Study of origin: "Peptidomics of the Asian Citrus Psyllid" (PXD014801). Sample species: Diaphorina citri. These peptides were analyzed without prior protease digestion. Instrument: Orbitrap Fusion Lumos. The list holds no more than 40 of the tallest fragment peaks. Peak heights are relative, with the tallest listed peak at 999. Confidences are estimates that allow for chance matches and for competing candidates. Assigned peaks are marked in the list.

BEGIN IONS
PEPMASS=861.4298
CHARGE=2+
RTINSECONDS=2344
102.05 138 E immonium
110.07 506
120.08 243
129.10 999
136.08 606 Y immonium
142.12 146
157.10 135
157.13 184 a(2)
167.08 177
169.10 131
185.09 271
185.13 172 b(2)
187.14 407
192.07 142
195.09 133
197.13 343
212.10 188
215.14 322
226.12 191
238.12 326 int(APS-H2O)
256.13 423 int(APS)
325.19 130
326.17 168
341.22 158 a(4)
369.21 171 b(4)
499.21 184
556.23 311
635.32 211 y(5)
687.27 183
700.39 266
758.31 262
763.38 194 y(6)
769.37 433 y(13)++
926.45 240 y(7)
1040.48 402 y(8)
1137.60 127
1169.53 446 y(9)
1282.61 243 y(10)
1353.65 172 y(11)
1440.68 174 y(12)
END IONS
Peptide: LAPSALENYQTMLRD, confident, 99%
Chemical formula: C74H120N20O25S
Precursor mass error: -0.2 ppm
Share of listed intensity explained: 44%
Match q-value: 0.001
Precursor neutral mass: 1720.845 Da